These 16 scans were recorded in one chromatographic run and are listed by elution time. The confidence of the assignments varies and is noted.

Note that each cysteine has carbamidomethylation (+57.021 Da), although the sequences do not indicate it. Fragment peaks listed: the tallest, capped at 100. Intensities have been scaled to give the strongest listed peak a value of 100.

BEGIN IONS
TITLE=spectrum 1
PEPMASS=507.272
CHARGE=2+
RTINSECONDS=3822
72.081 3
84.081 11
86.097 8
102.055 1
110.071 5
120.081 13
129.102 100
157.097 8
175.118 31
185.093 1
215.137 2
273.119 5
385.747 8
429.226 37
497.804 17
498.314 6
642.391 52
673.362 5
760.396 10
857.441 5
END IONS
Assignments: Imm-V = 72.081 | Imm-L/I = 86.097 | a2 = 129.102 | b2 = 157.097 | y1 = 175.118 | internal-PS = 185.093 | y8 2+ = 429.226 | y6 = 673.362 | y7 = 760.396 | y8 = 857.441
Candidate peptides:
1) GVPSDAQALR - very likely, 90%
Chemical formula: C42H72N14O15
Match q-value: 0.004
Protein match: Phosphoserine phosphatase (serB, Q88DB8)
Location: 166-175
Measured neutral mass: 1012.529 Da
Stretches of unproven order: G1-V2, D5-L9

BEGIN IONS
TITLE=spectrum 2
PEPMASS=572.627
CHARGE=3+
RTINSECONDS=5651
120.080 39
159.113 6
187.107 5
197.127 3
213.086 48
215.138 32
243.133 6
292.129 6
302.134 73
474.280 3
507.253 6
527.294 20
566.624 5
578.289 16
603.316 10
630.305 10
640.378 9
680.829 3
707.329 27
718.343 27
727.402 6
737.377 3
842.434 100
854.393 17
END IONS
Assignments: Imm-F = 120.080 | a2 = 215.138 | b2 = 243.133 | y4 = 474.280 | parent-H2O 3+ = 566.624 | y5 = 603.316 | y11 2+ = 630.305 | y12 2+ = 680.829 | b13 2+ = 707.329 | y6 = 718.343 | y13 2+ = 737.377
Candidate peptides:
1) ELLTHGFTVDENGRK - near certain, 99%
Chemical formula: C74H118N22O25
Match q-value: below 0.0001
Protein match: Isoleucine--tRNA ligase (ileS, Q88Q92)
Location: 594-608
Measured neutral mass: 1714.859 Da
Stretches of unproven order: E1-L2, H5-V9, N12-G13, R14-K15

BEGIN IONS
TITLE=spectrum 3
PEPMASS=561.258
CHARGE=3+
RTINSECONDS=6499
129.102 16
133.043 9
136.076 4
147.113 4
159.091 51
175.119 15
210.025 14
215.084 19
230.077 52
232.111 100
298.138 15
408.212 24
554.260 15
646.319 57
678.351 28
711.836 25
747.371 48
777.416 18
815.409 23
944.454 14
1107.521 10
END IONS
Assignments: a1 = 133.043 | Imm-Y = 136.076 | y1 = 175.119 | a2 = 232.111 | y7 2+ = 408.212 | y9 2+ = 554.260 | y6 = 678.351 | y12 2+ = 711.836 | y7 = 815.409 | y8 = 944.454 | y9 = 1107.521
Candidate peptides:
1) CVDTVYEHGEFAVR - very likely, 90%
Chemical formula: C73H108N20O24S
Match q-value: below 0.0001
Protein match: Transcription-repair-coupling factor (mfd, Q88KZ1)
Location: 152-165
Measured neutral mass: 1680.752 Da
Stretches of unproven order: C1-V2, D3-V5, G9-V13

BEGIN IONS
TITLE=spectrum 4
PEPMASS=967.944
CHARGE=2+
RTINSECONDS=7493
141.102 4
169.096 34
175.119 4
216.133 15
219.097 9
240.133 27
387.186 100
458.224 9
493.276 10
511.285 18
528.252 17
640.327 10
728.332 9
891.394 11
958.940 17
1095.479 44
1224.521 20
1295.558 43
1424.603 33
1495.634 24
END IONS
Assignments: y1 = 175.119 | internal-SK = 216.133 | b5-H2O = 493.276 | b5 = 511.285 | y4 = 528.252 | b6 = 640.327 | y6 = 728.332 | y7 = 891.394 | parent-H2O 2+ = 958.940 | y9 = 1095.479 | y10 = 1224.521 | y11 = 1295.558 | y12 = 1424.603 | y13 = 1495.634
Candidate peptides:
1) [Gln->pyro-Glu]-QLSKAEAEGFYAEHSER - near certain, 99%
Chemical formula: C84H123N23O30
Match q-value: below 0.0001
Protein match: Nucleoside diphosphate kinase (ndk, Q88PK1)
Location: 41-57
Measured neutral mass: 1933.873 Da
Stretches of unproven order: Q1-K4, G9-F10, A12-E13, H14-E16

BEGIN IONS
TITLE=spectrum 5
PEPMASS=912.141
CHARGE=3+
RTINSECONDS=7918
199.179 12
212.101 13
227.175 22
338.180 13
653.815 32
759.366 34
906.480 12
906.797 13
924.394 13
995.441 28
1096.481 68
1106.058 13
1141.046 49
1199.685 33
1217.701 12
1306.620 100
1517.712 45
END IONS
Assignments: a2 = 199.179 | internal-PN = 212.101 | b2 = 227.175 | y2 = 338.180 | y11 2+ = 653.815 | y13 2+ = 759.366 | parent-NH3 3+ = 906.480 | y7 = 924.394 | y8 = 995.441 | y9 = 1096.481 | y20 2+ = 1141.046 | b11-H2O = 1199.685 | b11 = 1217.701 | y11 = 1306.620 | y13 = 1517.712
Candidate peptides:
1) LLVQAHLDAKQPNPLTAEQEAEYR - very likely, 90%
Chemical formula: C120H192N34O39
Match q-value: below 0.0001
Protein match: Quinolinate synthase (nadA, A5VZW1)
Location: 8-31
Measured neutral mass: 2733.401 Da
Stretches of unproven order: V3-Q4, A5-Q11, P12-N13, P14-L15, E18-E22, Y23-R24

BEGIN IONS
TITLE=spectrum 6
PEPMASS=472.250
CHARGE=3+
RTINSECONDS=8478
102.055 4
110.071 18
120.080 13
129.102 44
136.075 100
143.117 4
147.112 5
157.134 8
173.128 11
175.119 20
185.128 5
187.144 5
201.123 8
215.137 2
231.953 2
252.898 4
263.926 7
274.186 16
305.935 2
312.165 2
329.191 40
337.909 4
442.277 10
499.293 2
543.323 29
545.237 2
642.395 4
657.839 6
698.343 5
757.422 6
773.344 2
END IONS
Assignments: Imm-E = 102.055 | a2 = 157.134 | y1 = 175.119 | b2 = 185.128 | y3-NH3 = 312.165 | y3 = 329.191 | y4 = 442.277 | y5 = 543.323 | b5 = 545.237 | y6 = 642.395 | y7 = 757.422 | b7 = 773.344
Candidate peptides:
1) LAAECIDVTLPGR - near certain, 99%
Chemical formula: C60H103N17O20S
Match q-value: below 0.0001
Protein match: Phenylalanine--tRNA ligase alpha subunit (pheS, Q88K23)
Location: 87-99
Measured neutral mass: 1413.728 Da
Stretches of unproven order: L1-A2, A3-C5, P11-G12

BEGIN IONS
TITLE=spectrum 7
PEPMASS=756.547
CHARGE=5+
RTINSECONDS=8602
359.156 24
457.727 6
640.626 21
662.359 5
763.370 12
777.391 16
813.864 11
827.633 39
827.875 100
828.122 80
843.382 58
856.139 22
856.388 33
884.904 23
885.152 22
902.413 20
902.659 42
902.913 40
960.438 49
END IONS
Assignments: b4 = 359.156 | y8 2+ = 457.727 | y17 3+ = 640.626 | y6 = 662.359 | y21 3+ = 763.370 | y7 = 777.391 | y15 2+ = 843.382 | y16-H2O 2+ = 902.913 | y17 2+ = 960.438
Candidate peptides:
1) TAADLGMTNSHFMNPTGLPHPEHYSSAHDMATLAR - toss-up, 60%
Measured neutral mass: 3777.699 Da

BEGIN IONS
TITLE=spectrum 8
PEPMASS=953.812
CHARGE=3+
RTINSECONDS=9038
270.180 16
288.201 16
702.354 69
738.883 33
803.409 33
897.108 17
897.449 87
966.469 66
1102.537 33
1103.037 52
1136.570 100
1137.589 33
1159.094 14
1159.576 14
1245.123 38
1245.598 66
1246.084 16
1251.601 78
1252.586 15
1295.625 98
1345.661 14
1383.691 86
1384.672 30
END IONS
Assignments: b3 = 270.180 | y2 = 288.201 | y6 = 702.354 | y13 2+ = 738.883 | y7 = 803.409 | y25 3+ = 897.108 | y8 = 966.469 | y20 2+ = 1102.537 | y20 2+ isotope = 1103.037 | y10 = 1136.570 | y21 2+ = 1159.094 | y23 2+ = 1245.123 | y11 = 1251.601 | y24 2+ = 1295.625 | b14 = 1383.691
Candidate peptides:
1) GIVTGDLGVDREGNPKDGLYTPGMELR - very likely, 90%
Chemical formula: C122H199N35O42S
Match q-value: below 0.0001
Protein match: Electron transfer flavoprotein-ubiquinone oxidoreductase (PP_4203, Q88F95)
Location: 160-186
Measured neutral mass: 2858.414 Da
Stretches of unproven order: G1-I2, G5-D6, G8-N14, P15-K16, G18-L19, P22-E25, L26-R27

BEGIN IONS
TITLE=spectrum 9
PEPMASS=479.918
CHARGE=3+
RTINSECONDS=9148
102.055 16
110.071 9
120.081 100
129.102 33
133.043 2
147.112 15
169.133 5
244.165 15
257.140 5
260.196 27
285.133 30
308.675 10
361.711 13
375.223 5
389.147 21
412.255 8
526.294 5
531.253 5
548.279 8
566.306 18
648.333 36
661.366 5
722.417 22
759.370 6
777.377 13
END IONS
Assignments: Imm-E = 102.055 | Imm-F = 120.081 | y1-H2O = 129.102 | Imm-C(cam) = 133.043 | y1 = 147.112 | y2 = 260.196 | y3 = 375.223 | internal-CLD = 389.147 | b5-NH3 = 531.253 | b5 = 548.279 | y5 = 648.333 | b6 = 661.366 | y6-H2O = 759.370 | y6 = 777.377
Candidate peptides:
1) TKGFNLECLDLK - near certain, 99%
Chemical formula: C63H104N16O20S
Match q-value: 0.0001
Measured neutral mass: 1436.732 Da
Stretches of unproven order: T1-N5, C8-L9
Looks chimeric with: HFPLAFPVNPAPK [z=3] - y2 = 244.165 | b2 = 285.133 | y4 = 412.255 | y5 = 526.294 | b5 = 566.306 | y7 = 722.417

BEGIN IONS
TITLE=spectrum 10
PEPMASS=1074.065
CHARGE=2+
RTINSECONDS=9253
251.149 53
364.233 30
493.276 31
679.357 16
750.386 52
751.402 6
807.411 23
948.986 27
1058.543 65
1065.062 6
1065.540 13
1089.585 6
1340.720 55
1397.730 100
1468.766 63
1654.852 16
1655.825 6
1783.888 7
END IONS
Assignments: b2 = 251.149 | b3 = 364.233 | b4 = 493.276 | b5 = 679.357 | b6 = 750.386 | b7 = 807.411 | y18 2+ = 948.986 | y10 = 1058.543 | parent-H2O 2+ = 1065.062 | parent-NH3 2+ = 1065.540 | b10 = 1089.585 | y13 = 1340.720 | y14 = 1397.730 | y15 = 1468.766 | y16 = 1654.852 | y17 = 1783.888
Candidate peptides:
1) LHIEWAGPGKPVMMTGPAVR - very likely, 90%
Chemical formula: C97H155N27O24S2
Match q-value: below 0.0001
Protein match: Diaminopimelate epimerase (dapF, Q88CF3)
Location: 249-268
Measured neutral mass: 2146.115 Da
Stretches of unproven order: L1-H2, P8-K10, P11-R20

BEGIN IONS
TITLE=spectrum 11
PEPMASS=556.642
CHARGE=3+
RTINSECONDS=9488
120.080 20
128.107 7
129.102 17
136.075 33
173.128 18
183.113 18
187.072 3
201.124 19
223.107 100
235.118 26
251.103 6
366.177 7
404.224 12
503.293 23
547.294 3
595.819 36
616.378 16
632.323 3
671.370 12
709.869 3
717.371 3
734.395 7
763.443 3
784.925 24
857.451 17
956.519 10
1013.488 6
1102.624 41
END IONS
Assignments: Imm-F = 120.080 | a2 = 173.128 | b2-H2O = 183.113 | b2 = 201.124 | internal-HP = 235.118 | internal-LDH = 366.177 | y3 = 404.224 | y4 = 503.293 | y5 = 616.378 | y12 2+ = 734.395 | y6 = 763.443 | y13 2+ = 784.925 | y9 = 1102.624
Candidate peptides:
1) VTLDHPEIFLVQTR - near certain, 99%
Chemical formula: C76H122N20O22
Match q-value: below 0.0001
Protein match: phosphoenolpyruvate--protein phosphotransferase (ptsP, Q88CN5)
Location: 535-548
Measured neutral mass: 1666.904 Da
Stretches of unproven order: L3-H5, P6-I8, Q12-R14

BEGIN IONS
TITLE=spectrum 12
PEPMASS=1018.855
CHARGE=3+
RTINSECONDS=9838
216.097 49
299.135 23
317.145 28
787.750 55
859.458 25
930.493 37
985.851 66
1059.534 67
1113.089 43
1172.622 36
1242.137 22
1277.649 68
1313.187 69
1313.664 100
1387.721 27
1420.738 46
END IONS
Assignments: b2 = 216.097 | b3-H2O = 299.135 | b3 = 317.145 | y7 = 859.458 | y8 = 930.493 | y9 = 1059.534 | y19 2+ = 1113.089 | y10 = 1172.622 | y21 2+ = 1242.137 | y22 2+ = 1277.649 | y23 2+ = 1313.187 | y12 = 1387.721
Candidate peptides:
1) SQTLAAEEPEKLEQLSQLEAAQDELKR - very likely, 90%
Chemical formula: C129H216N36O49
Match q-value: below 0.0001
Protein match: Chromosome partitioning protein ParA (PP_0693, Q88Q05)
Location: 536-562
Measured neutral mass: 3053.543 Da
Stretches of unproven order: S1-Q2, P9-L15, S16-Q17, A21-R27

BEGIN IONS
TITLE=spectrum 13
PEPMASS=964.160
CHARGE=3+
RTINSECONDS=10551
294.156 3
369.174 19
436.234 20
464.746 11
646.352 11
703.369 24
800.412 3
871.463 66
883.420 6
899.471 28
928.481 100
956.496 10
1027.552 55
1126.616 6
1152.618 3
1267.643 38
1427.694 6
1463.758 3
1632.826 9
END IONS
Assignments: internal-GPVD = 369.174 | y9 2+ = 436.234 | y10 2+ = 464.746 | y6 = 646.352 | y7 = 703.369 | b6 = 800.412 | y9 = 871.463 | b7 = 899.471 | y10 = 928.481 | b8 = 956.496 | y11 = 1027.552 | y12 = 1126.616 | b10 = 1152.618 | b11 = 1267.643 | y15 = 1427.694 | b13 = 1463.758
Candidate peptides:
1) GRFIYYVGPVDPVGDEVVGPAGPTTATR - very likely, 90%
Chemical formula: C131H200N34O40
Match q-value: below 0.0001
Protein match: Fumarate hydratase class I (PP_0897, Q88PF3)
Location: 369-396
Measured neutral mass: 2889.458 Da
Stretches of unproven order: G1-Y6, P9-V10, P12-V13, G14-E16, P20-A21, P23-R28

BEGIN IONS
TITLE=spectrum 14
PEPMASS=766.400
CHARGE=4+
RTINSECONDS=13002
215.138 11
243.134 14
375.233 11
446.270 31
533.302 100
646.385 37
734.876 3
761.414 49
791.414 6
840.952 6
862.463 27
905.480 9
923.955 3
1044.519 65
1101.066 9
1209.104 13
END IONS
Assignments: a2 = 215.138 | b2 = 243.134 | y3 = 375.233 | y4 = 446.270 | y5 = 533.302 | y6 = 646.385 | b13 2+ = 734.876 | y7 = 761.414 | b14 2+ = 791.414 | b15 2+ = 840.952 | y8 = 862.463 | b16 2+ = 905.480 | b18 2+ = 1044.519 | b19 2+ = 1101.066 | b21 2+ = 1209.104
Candidate peptides:
1) IEELGIHTNPNLHLVEYDLTDLSASIR - very likely, 90%
Chemical formula: C135H216N36O45
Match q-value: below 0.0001
Protein match: GDP-mannose 4,6-dehydratase (gmd, Q88LX8)
Location: 54-80
Measured neutral mass: 3061.571 Da
Stretches of unproven order: I1-E2, E3-H13, Y17-D18, S25-R27

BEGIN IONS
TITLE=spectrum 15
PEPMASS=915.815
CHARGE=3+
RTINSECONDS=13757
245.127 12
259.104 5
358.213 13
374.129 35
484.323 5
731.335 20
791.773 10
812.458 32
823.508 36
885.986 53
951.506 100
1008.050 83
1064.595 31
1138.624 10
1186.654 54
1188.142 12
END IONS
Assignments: internal-PF = 245.127 | b3 = 259.104 | internal-PFL = 358.213 | b4 = 374.129 | y4 = 484.323 | b7 = 731.335 | y16 2+ = 812.458 | y7 = 823.508 | y17 2+ = 885.986 | y18 2+ = 951.506 | y19 2+ = 1008.050 | y20 2+ = 1064.595 | y22 2+ = 1186.654
Candidate peptides:
1) SGNDPFLLMFTSGTTGPAKPLEVPLR - very likely, 90%
Chemical formula: C124H197N31O37S
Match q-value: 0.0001
Protein match: Acyl-CoA synthetase (PP_2213, Q88KS6)
Location: 194-219
Measured neutral mass: 2744.423 Da
Stretches of unproven order: S1-N3, P5-F6, T11-K19, P20-E22, V23-R26

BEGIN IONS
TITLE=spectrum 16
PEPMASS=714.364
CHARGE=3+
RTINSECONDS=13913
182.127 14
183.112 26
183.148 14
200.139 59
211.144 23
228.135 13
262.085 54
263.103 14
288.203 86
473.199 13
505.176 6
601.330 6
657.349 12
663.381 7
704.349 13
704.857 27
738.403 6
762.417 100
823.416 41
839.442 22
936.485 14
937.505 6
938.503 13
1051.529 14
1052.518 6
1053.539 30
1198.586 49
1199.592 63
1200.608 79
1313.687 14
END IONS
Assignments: internal-LP-CO = 183.148 | internal-LP = 211.144 | b2 = 262.085 | internal-FD = 263.103 | b4 = 505.176 | y5 = 601.330 | y11 2+ = 657.349 | y6 = 738.403 | y13 2+ = 762.417 | y7 = 839.442 | y8 = 938.503 | y9 = 1053.539 | y10 = 1200.608 | y11 = 1313.687
Candidate peptides:
1) TCQDLPIIFDVTHALQNR - near certain, 99%
Chemical formula: C93H149N27O29S
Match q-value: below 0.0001
Protein match: 2-dehydro-3-deoxyphosphooctonate aldolase 2 (kdsA2, Q88LX0)
Location: 187-204
Measured neutral mass: 2140.070 Da
Stretches of unproven order: T1-C2, Q3-D4, P6-I7, A14-R18

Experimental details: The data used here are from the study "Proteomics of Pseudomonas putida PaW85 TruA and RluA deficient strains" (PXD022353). The sample material stems from Pseudomonas putida KT2440. Recorded for this sample: strain: PaW85 (KT2440 isogenic); material: whole cells; genotype: rluA deletion; medium: M9 glucose + casamino acids; time: mid-log phase. Peptides were generated by digestion with trypsin. Instrument for these spectra: LTQ Orbitrap XL.